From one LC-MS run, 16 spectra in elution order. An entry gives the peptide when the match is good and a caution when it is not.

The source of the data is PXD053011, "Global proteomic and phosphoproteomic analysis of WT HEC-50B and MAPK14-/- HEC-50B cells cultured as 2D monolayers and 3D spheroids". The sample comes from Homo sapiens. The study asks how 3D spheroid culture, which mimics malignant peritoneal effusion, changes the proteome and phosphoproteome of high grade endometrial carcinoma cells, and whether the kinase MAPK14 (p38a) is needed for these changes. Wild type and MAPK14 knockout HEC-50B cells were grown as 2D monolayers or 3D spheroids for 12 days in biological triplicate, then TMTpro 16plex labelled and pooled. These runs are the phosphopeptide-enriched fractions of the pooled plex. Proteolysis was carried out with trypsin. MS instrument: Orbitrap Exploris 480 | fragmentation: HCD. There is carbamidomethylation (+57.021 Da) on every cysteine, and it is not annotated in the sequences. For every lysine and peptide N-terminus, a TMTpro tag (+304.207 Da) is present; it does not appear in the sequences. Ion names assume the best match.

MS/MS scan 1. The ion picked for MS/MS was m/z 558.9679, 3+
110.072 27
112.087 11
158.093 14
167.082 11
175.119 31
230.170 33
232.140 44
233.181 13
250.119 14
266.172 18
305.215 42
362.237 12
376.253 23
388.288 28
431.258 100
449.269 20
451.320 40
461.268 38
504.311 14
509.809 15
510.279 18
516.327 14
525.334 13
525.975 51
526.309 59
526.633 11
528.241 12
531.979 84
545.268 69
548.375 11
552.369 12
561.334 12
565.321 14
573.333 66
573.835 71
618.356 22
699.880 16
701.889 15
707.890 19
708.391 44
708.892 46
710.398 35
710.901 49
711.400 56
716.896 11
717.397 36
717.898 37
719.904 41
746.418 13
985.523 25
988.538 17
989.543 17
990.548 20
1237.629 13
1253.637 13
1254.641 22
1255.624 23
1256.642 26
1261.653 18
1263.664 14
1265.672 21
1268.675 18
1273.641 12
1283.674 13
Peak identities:
431.26,b2-98
573.84,y8(2+) 13C
545.27,y5
573.33,y8(2+)
526.31,parent-98(3+) 13C
525.98,parent-98(3+)
232.14,y2
305.22,whole tag
175.12,y1
565.32,b5(2+)
516.33,b5-98(2+)
158.09,y1-17
528.24,y5-17
362.24,b1
112.09,Imm-R-17
Sequence: GS(+79.97)PAKPSEGR at M+1
Estimated confidence: secure

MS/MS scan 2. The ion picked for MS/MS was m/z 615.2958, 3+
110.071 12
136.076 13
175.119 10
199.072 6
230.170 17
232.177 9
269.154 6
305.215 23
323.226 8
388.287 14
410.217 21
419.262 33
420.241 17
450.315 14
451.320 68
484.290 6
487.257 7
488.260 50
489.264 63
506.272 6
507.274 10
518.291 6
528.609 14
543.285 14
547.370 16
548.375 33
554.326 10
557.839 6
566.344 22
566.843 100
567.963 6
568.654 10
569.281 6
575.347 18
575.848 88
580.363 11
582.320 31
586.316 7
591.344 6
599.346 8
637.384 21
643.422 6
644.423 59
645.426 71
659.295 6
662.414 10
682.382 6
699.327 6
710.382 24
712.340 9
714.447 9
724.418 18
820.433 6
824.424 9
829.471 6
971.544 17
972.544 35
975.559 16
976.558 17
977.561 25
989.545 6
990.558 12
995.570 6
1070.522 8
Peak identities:
451.32,y1
419.26,b1
582.32,b2
710.38,b3
305.22,whole tag
637.38,y3
724.42,y4
136.08,Imm-Y
580.36,y2
554.33,a2
824.42,b4
682.38,a3
Sequence: NYQNS(+79.97)ESGEK
Estimated confidence: probable

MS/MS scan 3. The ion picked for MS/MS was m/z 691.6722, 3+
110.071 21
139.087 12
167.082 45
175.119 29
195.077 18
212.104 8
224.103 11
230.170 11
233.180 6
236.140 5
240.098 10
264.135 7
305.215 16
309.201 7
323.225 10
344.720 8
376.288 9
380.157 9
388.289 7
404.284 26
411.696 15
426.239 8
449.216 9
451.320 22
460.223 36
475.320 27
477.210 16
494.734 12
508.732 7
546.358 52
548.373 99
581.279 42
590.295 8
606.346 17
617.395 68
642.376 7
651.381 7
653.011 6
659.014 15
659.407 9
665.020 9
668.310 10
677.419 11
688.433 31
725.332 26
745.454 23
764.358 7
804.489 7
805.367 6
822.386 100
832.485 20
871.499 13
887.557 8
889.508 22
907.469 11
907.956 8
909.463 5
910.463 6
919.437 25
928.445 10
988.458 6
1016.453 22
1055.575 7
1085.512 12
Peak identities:
822.39,y8
617.40,b4
546.36,b3
581.28,y5
460.22,y9(2+)
688.43,b5
175.12,y1
475.32,b2
725.33,y7
404.28,b1
919.44,y9
745.45,b6
889.51,b8
110.07,Imm-H
832.49,b7
305.22,whole tag
411.70,y8(2+)
871.50,b8-18
494.73,y10-98(2+)
1085.51,y11-98
668.31,y6
376.29,a1
804.49,a7
1055.58,b10-98
988.46,y10-98
805.37,y8-17
Sequence: VAAAAGSGPS(+79.97)PPGSPGHDR at M+1
Estimated confidence: secure

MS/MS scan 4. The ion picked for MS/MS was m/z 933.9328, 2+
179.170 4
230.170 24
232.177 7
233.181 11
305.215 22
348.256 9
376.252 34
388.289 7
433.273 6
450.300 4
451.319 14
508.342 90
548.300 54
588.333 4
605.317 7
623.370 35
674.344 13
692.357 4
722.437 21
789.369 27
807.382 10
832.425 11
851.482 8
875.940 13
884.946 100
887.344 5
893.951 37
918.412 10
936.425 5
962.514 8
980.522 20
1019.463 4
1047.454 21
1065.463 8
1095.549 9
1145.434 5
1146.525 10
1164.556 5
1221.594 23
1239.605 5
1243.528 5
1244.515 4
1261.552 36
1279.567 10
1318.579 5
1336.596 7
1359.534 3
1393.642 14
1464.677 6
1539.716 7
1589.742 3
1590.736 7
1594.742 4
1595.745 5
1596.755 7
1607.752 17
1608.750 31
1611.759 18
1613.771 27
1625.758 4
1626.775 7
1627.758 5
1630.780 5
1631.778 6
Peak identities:
884.95,parent-98(2+)
508.34,y2
548.30,b3
1261.55,b10-98
623.37,y3
376.25,b1
789.37,b6-98
1221.59,y9-98
305.22,whole tag
722.44,y4
1047.45,b8-98
980.52,y6
1393.64,y11-98
451.32,y1
674.34,b5-98
1146.53,b9-98
918.41,b7-98
348.26,a1
1095.55,y7
851.48,y5
962.51,y6-18
605.32,b4
433.27,b2
1145.43,b8
1318.58,b11-98
887.34,b6
1359.53,b10
Sequence: AGDGS(+79.97)DEEVDGK
Estimated confidence: secure

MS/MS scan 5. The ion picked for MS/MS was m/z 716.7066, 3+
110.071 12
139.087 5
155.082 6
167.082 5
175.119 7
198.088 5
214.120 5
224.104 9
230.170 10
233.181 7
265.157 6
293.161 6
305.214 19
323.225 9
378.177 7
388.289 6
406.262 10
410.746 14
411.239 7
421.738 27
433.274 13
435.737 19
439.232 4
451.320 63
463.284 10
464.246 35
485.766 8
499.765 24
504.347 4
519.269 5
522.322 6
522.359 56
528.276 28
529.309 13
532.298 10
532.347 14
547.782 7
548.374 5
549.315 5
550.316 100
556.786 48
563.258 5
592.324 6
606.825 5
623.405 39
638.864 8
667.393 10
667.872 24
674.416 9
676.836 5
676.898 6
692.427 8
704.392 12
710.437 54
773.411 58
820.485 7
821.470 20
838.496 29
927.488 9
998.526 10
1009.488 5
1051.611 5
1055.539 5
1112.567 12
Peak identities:
550.32,b3
451.32,y1
773.41,b6-98
522.36,y2
710.44,y4
623.41,y3
838.50,y5
821.47,y5-17
305.21,whole tag
410.75,y5-18(2+)
704.39,b5
1112.57,b11-98
406.26,b1
998.53,b9-98
463.28,b2
927.49,b8-98
638.86,y11(2+)
692.43,y4-18
411.24,y5-17(2+)
820.49,y5-18
522.32,a3
155.08,internal-PG
1051.61,y8
1055.54,b10-98
214.12,internal-GGV
439.23,internal-PGAGGV
504.35,y2-18
Sequence: TGSPGS(+79.97)PGAGGVQSTAK at M+1
Estimated confidence: secure

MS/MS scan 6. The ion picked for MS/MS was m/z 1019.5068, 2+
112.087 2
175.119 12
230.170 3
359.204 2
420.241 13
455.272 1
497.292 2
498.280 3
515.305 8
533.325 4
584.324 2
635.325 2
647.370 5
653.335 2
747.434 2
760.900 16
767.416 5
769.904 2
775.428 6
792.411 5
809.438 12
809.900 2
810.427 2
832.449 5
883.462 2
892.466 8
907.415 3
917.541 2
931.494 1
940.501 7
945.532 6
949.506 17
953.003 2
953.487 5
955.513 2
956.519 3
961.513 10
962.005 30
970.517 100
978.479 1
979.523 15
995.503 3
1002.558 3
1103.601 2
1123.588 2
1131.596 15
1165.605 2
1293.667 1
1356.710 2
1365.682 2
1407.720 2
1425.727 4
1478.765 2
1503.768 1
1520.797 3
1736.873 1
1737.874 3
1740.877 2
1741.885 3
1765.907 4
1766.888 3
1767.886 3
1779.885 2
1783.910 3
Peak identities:
970.52,parent-98(2+)
760.90,y14-98(2+)
1131.60,b8
420.24,b1
175.12,y1
809.44,y7-98
515.31,y4
775.43,b4
945.53,b6
832.45,b5
647.37,b3
1765.91,b14-98
533.33,b2
1425.73,b11-98
1520.80,y14-98
1002.56,b7
995.50,y9-98
498.28,y4-17
907.42,y7
917.54,a6
1165.61,y11-98
1407.72,y13-98
1103.60,a8
112.09,Imm-R-17
584.32,y5-98
883.46,b14-98(2+)
1356.71,b10
747.43,a4
497.29,y4-18
1293.67,y12-98
Sequence: DLNQGIGEPQS(+79.97)PSRR
Estimated confidence: secure

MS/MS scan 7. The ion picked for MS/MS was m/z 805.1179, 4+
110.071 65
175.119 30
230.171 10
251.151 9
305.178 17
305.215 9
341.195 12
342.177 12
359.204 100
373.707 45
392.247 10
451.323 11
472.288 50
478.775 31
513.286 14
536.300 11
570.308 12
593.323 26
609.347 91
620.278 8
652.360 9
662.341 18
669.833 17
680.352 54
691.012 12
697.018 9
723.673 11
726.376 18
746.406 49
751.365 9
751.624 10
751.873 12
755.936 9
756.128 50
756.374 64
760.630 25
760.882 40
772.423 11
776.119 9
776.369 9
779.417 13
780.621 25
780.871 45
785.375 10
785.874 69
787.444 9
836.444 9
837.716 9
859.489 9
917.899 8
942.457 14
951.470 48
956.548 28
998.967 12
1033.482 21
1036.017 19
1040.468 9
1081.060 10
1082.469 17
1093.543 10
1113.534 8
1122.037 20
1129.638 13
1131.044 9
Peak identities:
359.20,y3
609.35,y5
110.07,Imm-H
680.35,b5
472.29,y4
746.41,y6
373.71,y6(2+)
478.78,y8(2+)
175.12,y1
956.55,y8
593.32,b4
662.34,b5-18
726.38,y13-98(2+)
305.18,y5(2+)
513.29,y9-98(2+)
779.42,b6
570.31,y10-98(2+)
342.18,y3-17
341.20,y3-18
536.30,b3
392.25,b1
859.49,y7
836.44,b7
305.22,whole tag
251.15,internal-IH
652.36,a5
917.90,b16-17(2+)
Sequence: SGSGSVGNGSSRYS(+79.97)PSQNS(+79.97)PIHHIPSR at M+1
Estimated confidence: uncertain
Not ruled out: SGSGSVGNGSS(+79.97)RYSPSQNS(+79.97)PIHHIPSR at M+1 - outside chance; SGSGSVGNGS(+79.97)SRYSPSQNS(+79.97)PIHHIPSR at M+1 - outside chance; SGSGSVGN(+0.98)GS(+79.97)SRYSPS(+79.97)QNSPIHHIPSR - outside chance

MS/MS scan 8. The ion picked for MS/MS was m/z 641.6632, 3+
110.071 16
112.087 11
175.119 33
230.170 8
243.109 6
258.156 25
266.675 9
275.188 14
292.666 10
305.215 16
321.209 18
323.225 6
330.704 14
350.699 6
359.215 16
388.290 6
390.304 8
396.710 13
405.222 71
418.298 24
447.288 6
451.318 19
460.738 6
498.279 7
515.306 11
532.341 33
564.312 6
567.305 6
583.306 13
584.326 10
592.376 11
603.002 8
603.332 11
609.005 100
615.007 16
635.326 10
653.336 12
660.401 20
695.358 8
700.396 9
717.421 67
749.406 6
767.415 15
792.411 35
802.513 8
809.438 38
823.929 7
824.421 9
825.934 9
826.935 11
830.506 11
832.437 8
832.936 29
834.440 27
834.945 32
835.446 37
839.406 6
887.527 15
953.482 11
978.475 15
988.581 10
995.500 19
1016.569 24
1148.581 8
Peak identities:
609.01,parent-98(3+)
405.22,y7-98(2+)
717.42,b4
809.44,y7-98
175.12,y1
532.34,b2
258.16,y4(2+)
418.30,b1
1016.57,b7
660.40,b3
995.50,y9-98
305.22,whole tag
887.53,b6
583.31,y11-98(2+)
515.31,y4
830.51,b5
112.09,Imm-R-17
988.58,a7
584.33,y5-98
292.67,y5-98(2+)
700.40,b4-17
390.30,a1
802.51,a5
498.28,y4-17
243.11,internal-NQ
Sequence: LNQGIGEPQS(+79.97)PSRR
Estimated confidence: secure

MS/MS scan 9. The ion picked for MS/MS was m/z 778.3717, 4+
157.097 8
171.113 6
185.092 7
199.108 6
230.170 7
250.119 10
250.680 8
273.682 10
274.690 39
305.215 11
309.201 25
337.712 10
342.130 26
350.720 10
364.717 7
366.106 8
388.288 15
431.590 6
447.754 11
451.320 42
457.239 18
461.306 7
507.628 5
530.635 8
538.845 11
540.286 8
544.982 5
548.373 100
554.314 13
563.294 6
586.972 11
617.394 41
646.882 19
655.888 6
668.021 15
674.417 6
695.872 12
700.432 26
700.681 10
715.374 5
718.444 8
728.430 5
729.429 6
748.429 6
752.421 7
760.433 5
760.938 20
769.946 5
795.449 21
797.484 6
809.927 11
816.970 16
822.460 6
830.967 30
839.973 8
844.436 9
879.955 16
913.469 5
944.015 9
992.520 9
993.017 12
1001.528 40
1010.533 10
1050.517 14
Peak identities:
548.37,y2
451.32,y1
617.39,y3-98
274.69,y2(2+)
342.13,internal-PED
309.20,y3-98(2+)
760.94,b8-98(2+)
646.88,b6-98(2+)
457.24,y5(2+)
879.96,b10-98(2+)
1050.52,b13-98(2+)
695.87,b6(2+)
305.22,whole tag
538.85,b4-98(2+)
809.93,b8(2+)
844.44,b9-98(2+)
540.29,b8(3+)
718.44,y4-98
366.11,internal-PTS(+79.97)
752.42,b7(2+)
171.11,internal-PT-28
199.11,internal-PT
715.37,y3
913.47,y5
Sequence: RKNS(+79.97)TDLDS(+79.97)APEDPTS(+79.97)PK
Estimated confidence: probable

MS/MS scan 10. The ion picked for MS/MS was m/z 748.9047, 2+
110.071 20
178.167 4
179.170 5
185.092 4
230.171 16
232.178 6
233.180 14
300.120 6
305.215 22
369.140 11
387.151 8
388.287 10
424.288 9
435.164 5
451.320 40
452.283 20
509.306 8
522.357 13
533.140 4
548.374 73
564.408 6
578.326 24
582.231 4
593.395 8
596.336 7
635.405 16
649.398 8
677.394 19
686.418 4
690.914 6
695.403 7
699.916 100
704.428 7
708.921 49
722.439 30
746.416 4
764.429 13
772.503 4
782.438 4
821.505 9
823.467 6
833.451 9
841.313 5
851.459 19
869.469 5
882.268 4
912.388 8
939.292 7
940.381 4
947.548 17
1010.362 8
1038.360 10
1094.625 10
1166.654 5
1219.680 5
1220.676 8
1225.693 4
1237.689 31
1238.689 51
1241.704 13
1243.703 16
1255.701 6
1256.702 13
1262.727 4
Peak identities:
699.92,parent-98(2+)
548.37,y2
451.32,y1
722.44,y4
578.33,b3-98
305.22,whole tag
452.28,b1
851.46,b6-98
677.39,b4-98
947.55,y7-98
635.41,y3
764.43,b5-98
424.29,a1
821.51,y5
509.31,b2
704.43,y4-18
185.09,internal-SP
Sequence: FGS(+79.97)VSSPK
Estimated confidence: probable
Not ruled out: FGSVS(+79.97)SPK - outside chance
Too few site-determining ions to place the modification firmly.

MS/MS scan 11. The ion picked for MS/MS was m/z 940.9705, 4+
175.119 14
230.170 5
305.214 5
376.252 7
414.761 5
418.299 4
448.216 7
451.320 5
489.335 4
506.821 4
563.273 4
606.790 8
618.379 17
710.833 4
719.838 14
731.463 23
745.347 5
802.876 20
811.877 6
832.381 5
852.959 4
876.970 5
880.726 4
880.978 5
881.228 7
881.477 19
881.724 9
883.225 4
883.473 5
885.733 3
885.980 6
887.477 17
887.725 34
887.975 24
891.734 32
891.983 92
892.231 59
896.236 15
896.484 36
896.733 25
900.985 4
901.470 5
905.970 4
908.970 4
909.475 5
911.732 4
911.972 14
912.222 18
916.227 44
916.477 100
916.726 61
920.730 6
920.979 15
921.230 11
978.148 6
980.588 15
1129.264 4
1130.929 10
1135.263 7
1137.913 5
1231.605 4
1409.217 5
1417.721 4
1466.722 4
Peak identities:
916.48,parent-98(4+) 13C
916.73,parent-98(4+) 13C2
916.23,parent-98(4+)
731.46,b4
802.88,y15-98(2+)
618.38,b3
980.59,b16-98(2+)
719.84,y13(2+)
175.12,y1
606.79,y11(2+)
448.22,y4
376.25,b1
832.38,y8
745.35,y7
305.21,whole tag
489.34,b2
563.27,y10(2+)
710.83,y13-18(2+)
Sequence: ALELPLAASSIPRPRT(+79.97)PS(+79.97)PESHRSPAEGSER at M+1
Estimated confidence: uncertain
Not ruled out: ALELPLAAS(+79.97)SIPRPRTPS(+79.97)PESHRSPAEGSER at M+1 - outside chance; ALELPLAASS(+79.97)IPRPRTPS(+79.97)PESHRSPAEGSER at M+1 - outside chance; ALELPLAAS(+79.97)SIPRPRT(+79.97)PSPESHRSPAEGSER at M+1 - outside chance
Too few site-determining ions to place the modification firmly.

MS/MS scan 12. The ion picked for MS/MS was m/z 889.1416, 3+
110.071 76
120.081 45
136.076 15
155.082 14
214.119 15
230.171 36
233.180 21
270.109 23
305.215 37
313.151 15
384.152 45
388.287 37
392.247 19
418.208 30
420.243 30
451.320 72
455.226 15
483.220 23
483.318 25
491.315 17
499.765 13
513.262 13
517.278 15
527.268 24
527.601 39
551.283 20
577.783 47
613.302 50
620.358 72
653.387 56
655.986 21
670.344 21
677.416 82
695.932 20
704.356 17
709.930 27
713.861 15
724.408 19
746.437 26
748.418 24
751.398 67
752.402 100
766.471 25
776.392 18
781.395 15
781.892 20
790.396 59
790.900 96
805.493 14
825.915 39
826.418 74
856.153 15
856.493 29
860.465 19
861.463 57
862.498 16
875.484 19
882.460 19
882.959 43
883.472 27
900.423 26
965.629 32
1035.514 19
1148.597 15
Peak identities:
677.42,y3
451.32,y1
653.39,b6(2+)
305.22,whole tag
965.63,b3
420.24,b1
856.49,parent-98(3+) 13C
709.93,b7(2+)
746.44,y4-98
766.47,b8(2+)
483.32,b3(2+)
1035.51,y6-98
392.25,a1
875.48,y5-98
1148.60,y7-98
856.15,parent-98(3+)
Sequence: DLKPENILCES(+79.97)PEK at M+1
Estimated confidence: secure

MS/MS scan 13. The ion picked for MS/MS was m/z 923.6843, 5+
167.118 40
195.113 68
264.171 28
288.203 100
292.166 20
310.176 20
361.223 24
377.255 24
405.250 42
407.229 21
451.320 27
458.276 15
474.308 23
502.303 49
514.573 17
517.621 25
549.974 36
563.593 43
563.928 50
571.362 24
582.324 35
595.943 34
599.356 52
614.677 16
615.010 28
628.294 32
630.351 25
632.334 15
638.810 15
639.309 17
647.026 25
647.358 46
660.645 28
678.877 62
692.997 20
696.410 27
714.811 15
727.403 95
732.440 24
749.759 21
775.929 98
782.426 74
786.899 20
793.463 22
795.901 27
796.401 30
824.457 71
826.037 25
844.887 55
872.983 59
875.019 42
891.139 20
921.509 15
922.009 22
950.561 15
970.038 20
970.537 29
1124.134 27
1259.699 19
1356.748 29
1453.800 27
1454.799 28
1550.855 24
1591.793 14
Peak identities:
288.20,y2
775.93,y11(2+)
727.40,y10(2+)
782.43,b4-98
824.46,y12(2+)
195.11,internal-PP
678.88,y9(2+)
872.98,y13(2+)
844.89,b11(2+)
599.36,internal-PPPPPL
563.93,b11(3+) 13C
502.30,internal-PPPPL
647.36,y15(3+) 13C
563.59,b11(3+)
405.25,internal-PPPL
167.12,internal-PP-28
549.97,y12(3+)
582.32,y13(3+)
595.94,b12(3+)
628.29,b13(3+)
796.40,b11-98(2+) 13C
1356.75,y9
970.54,y15(2+) 13C
1454.80,y25-17(2+)
660.65,b14(3+)
615.01,y14(3+) 13C
795.90,b11-98(2+)
1453.80,y10
630.35,y8(2+)
647.03,y15(3+)
517.62,y11(3+)
1550.86,y11
922.01,y14(2+) 13C
970.04,y15(2+)
292.17,internal-PPP
693.00,b15(3+)
1259.70,y8
514.57,b10(3+)
614.68,y14(3+)
714.81,b9(2+)
950.56,y5
921.51,y14(2+)
Sequence: DRHS(+79.97)PPGCHLFPPPPPPPPPLPPPPPPPPPDKDDIR at M+1
Estimated confidence: secure

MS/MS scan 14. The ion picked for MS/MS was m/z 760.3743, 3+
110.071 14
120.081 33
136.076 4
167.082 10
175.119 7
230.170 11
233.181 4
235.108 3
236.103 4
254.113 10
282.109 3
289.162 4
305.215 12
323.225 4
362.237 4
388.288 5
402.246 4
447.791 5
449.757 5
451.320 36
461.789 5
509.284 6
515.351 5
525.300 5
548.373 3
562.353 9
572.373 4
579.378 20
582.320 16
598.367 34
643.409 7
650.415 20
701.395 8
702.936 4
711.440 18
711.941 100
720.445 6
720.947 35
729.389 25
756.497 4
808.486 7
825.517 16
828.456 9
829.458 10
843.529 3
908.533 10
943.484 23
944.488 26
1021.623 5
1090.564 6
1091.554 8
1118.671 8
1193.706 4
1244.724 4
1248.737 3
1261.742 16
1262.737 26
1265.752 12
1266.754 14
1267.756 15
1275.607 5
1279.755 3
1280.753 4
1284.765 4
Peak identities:
451.32,y1
120.08,Imm-F
944.49,b6 13C
729.39,b4
943.48,b6
579.38,y2
650.42,y3
582.32,b3
305.22,whole tag
829.46,b5 13C
828.46,b5
562.35,y2-17
701.40,a4
808.49,y5
525.30,b2
136.08,Imm-Y
362.24,b1
Sequence: GYGFVDFDS(+79.97)PSAAQK at M+2
Estimated confidence: secure

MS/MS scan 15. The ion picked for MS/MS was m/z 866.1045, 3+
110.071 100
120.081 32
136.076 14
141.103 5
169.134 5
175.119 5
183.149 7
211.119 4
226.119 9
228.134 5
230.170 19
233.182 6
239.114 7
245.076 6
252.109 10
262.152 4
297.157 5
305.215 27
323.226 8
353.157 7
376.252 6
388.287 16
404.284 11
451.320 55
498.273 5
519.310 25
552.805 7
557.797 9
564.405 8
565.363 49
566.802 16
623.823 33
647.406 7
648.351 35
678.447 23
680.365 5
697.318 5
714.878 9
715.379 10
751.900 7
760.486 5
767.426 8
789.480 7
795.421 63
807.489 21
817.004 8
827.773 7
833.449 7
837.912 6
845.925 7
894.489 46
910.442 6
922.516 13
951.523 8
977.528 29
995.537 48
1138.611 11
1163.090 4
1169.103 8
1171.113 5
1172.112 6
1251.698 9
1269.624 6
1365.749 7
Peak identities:
110.07,Imm-H
795.42,b4
451.32,y1
565.36,y2
995.54,b6
894.49,b5
648.35,b3
623.82,b8(2+)
120.08,Imm-F
977.53,b6-18
305.22,whole tag
519.31,b2
678.45,y3
807.49,y4
566.80,b7(2+)
922.52,y5
1138.61,y7-98
404.28,b1
715.38,b10-98(2+) 13C
252.11,internal-HN
1251.70,y8-98
714.88,b10-98(2+)
557.80,b7-18(2+)
767.43,a4
789.48,y4-18
239.11,internal-TH
845.93,b12-98(2+)
751.90,y10-98(2+)
353.16,internal-THN
910.44,b13-98(2+)
245.08,internal-DE
680.37,b9(2+)
228.13,internal-NL
211.12,internal-TH-28
Sequence: VDEFVTHNLS(+79.97)FDEINK at M+1
Estimated confidence: secure

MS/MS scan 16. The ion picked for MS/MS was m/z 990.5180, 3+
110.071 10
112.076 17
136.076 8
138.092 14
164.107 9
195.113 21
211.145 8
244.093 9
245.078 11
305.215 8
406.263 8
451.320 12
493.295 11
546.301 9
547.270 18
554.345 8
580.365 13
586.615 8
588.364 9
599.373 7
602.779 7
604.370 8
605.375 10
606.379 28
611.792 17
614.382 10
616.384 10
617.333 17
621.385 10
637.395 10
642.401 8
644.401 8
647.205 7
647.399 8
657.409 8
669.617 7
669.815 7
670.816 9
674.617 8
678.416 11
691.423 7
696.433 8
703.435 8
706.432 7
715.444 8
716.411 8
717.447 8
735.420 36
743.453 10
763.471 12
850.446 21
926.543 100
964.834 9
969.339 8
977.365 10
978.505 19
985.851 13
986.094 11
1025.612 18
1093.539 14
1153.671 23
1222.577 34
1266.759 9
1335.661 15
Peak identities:
926.54,y9
735.42,b4
1222.58,b8
606.38,b3
1153.67,y11
850.45,b5
978.51,b6
1025.61,y10
617.33,y6
1335.66,b9
1093.54,b7
493.30,b2
245.08,internal-ED
244.09,internal-DQ
546.30,y5
588.36,b3-18
1266.76,y12
716.41,y7
211.15,internal-PL
305.22,whole tag
406.26,b1
Sequence: TSIEDQDELSS(+79.97)LLQVPLVAGTVNR at M+1
Estimated confidence: favoured
Not ruled out: TSIEDQDELS(+79.97)SLLQVPLVAGTVNR at M+1 - outside chance
Too few site-determining ions to place the modification firmly.